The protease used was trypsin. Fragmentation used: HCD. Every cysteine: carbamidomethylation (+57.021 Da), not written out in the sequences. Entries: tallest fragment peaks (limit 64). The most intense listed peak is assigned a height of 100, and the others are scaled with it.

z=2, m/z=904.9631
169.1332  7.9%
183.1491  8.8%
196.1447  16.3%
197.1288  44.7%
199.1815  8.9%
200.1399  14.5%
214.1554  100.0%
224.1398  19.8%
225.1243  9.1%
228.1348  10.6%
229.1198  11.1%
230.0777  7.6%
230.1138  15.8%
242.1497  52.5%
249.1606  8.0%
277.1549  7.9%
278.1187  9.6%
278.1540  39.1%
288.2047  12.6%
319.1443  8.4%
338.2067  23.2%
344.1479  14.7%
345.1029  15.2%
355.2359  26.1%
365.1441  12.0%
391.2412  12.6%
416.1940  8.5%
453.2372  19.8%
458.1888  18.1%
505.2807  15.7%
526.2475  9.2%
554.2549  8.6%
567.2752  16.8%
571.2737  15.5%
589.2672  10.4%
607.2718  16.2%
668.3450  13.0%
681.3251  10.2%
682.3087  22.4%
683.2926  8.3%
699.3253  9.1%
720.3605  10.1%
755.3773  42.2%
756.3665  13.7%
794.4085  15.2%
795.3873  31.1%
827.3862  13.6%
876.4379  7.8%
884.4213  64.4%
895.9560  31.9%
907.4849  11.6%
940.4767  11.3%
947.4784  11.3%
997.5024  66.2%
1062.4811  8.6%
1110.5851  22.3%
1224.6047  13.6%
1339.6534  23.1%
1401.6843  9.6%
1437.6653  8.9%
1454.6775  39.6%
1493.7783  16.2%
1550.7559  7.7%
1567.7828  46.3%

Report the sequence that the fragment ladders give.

Charge 2+ and m/z 904.9631 put the neutral mass of the precursor at 1807.912 Da.

y series (read from the C-terminus; start 19.018, water plus a proton):
y2 278.1540: +259.1362 = possibly K + M (order not shown)
y3 391.2412: +113.0872 = L/I
y4 505.2807: +114.0395 = N
y5 668.3450: +163.0643 = Y
y6 755.3773: +87.0323 = S
y7 884.4213: +129.0440 = E
y8 997.5024: +113.0811 = L/I
y9 1110.5851: +113.0827 = L/I
y11 1339.6534: +229.0683 = possibly D + N (order not shown)
y12 1454.6775: +115.0241 = D
Step from the last y ion to MH+: 354.24 = a gap of unknown composition

b series from the N-terminal end, starting value H+ (1.007):
b2 242.1497: +241.1424 = possibly L/I + Q (order not shown)
b3 355.2359: +113.0862 = L/I
b(n) 699.3253: +344.0894 = a gap of unknown composition

Result: [241.1424]LD[229.0683]LLESYNL[259.1362], incomplete where a mass is shown. Mass does not tell L from I, so L stands for either.

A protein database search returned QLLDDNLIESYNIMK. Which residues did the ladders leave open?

- QL: calculated 241.143, observed 241.1424
- DN: calculated 229.070, observed 229.0683
- MK: calculated 259.135, observed 259.1362
The peptide's calculated mass is 1807.903 Da.

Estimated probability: 99%
Interpreted peaks:
NL-CO internal: 200.1399
a2+: 214.1554
b2-H2O+: 224.1398
b2-NH3+: 225.1243
NL internal: 228.1348
LD internal: 229.1198
DN internal: 230.0777
b2+: 242.1497
y2+: 278.1540
b3-NH3+: 338.2067
LDD internal: 344.1479
DDN internal: 345.1029
b3+: 355.2359
SYN internal: 365.1441
y3+: 391.2412
b4-NH3+: 453.2372
LDDN internal: 458.1888
y4+: 505.2807
b5-H2O+: 567.2752
y5+: 668.3450
b6-H2O+: 681.3251
b6-NH3+: 682.3087
b6+: 699.3253
y6+: 755.3773
b7-H2O+: 794.4085
b7-NH3+: 795.3873
y7+: 884.4213
p-H2O++: 895.9560
b8-H2O+: 907.4849
y8+: 997.5024
y9+: 1110.5851
y11+: 1339.6534
y12-NH3+: 1437.6653
y12+: 1454.6775
y13-NH3+: 1550.7559
y13+: 1567.7828